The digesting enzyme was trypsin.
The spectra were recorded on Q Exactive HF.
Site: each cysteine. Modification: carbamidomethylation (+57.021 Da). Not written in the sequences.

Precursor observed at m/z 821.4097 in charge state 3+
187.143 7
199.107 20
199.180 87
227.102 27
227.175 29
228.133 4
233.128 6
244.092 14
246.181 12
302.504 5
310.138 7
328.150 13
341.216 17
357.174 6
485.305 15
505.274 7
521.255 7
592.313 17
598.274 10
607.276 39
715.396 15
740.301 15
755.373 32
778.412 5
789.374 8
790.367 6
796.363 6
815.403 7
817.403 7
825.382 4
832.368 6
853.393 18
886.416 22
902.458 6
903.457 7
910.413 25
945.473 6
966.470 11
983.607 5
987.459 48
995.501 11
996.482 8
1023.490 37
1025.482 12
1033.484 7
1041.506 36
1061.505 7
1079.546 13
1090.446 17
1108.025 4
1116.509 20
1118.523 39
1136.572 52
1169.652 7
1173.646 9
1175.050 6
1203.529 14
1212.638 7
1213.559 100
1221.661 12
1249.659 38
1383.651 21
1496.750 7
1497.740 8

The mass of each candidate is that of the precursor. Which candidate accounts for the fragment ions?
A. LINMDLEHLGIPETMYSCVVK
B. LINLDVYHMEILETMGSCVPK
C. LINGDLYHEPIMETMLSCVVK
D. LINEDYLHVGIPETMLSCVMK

A, i.e. LINMDLEHLGIPETMYSCVVK. Matching b and y ions: 21 for A, 5 for B, 8 for C and 6 for D.

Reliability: 0.99
Fragment assignments: 199.107: internal PE-CO | 199.180: a_2 | 227.102: internal PE | 227.175: b_2 | 228.133: internal IN | 246.181: y_2 | 310.138: internal PET-H2O | 328.150: internal PET | 341.216: b_3 | 505.274: y_4 | 592.313: y_5 | 598.274: y_10-H2O²⁺ | 607.276: y_10²⁺ | 755.373: y_6 | 815.403: prec-H2O³⁺ | 817.403: y_14²⁺ | 886.416: y_7 | 966.470: b_8 | 987.459: y_8 | 1061.505: y_18²⁺ | 1079.546: b_9 | 1116.509: y_9 | 1118.523: y_19²⁺ | 1136.572: b_10 | 1175.050: y_20²⁺ | 1213.559: y_10 | 1221.661: a_11 | 1249.659: b_11 | 1383.651: y_12 | 1496.750: y_13 | 1497.740: y_13 isotope